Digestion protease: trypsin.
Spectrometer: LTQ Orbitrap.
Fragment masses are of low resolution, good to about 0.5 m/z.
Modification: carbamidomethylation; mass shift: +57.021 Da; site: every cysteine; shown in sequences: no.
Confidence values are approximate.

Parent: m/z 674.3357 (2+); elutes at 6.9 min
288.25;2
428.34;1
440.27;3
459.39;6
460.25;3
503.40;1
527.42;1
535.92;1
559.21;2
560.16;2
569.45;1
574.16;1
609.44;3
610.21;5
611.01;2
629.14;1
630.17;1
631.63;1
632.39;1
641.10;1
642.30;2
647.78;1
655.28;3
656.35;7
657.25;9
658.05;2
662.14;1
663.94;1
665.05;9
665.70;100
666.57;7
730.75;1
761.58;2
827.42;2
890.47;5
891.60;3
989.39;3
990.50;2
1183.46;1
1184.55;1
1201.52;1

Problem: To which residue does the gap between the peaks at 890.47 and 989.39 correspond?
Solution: Observed difference: 98.92. Matching residue: valine (V). Residue mass: 99.07.

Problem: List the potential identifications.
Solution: {"ETKVEEEELNK": 0.99}

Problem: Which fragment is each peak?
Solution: b4-H2O at 440.27; y10 2+ at 610.21; p-H2O 2+ at 665.70; y7 at 890.47; y7 M+1 at 891.60; y8 at 989.39

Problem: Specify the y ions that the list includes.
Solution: y7, y8 and y10.

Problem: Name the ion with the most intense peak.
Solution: m/z 665.70 is assigned as p-H2O 2+, that is, the whole peptide after loss of water.

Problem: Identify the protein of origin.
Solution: Heat shock protein 90 (LEL_10053, A0A168ATP8, Akanthomyces lecanii), residues 254 to 264.